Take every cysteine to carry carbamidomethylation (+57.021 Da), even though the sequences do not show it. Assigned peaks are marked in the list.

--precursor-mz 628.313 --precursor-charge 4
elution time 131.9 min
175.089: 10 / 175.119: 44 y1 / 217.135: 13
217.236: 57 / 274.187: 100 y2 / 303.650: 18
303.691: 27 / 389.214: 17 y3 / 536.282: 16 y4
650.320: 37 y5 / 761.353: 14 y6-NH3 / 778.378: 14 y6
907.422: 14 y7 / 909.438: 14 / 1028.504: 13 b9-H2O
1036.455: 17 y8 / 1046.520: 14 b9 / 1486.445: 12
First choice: MDIKQVTETIAMIEEQNFDVR
Probability: 0.90
Theoretical neutral mass: 2509.2193 Da; Cleavages seen: 9 of 20; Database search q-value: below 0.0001; Taxon: Streptococcus mutans; Precursor neutral mass: 2509.223 Da; Residues the ladder does not order: M1-T9, I10-I13

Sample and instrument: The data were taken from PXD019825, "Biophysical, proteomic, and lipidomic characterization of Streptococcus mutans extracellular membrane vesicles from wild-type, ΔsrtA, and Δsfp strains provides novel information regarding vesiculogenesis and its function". The sample was sourced from Streptococcus mutans serotype C. Sample conditions: material: cytoplasmic membrane; medium: Terleckyj defined medium; genotype: wild type. The proteins underwent trypsin digestion. Spectra from Q Exactive HF.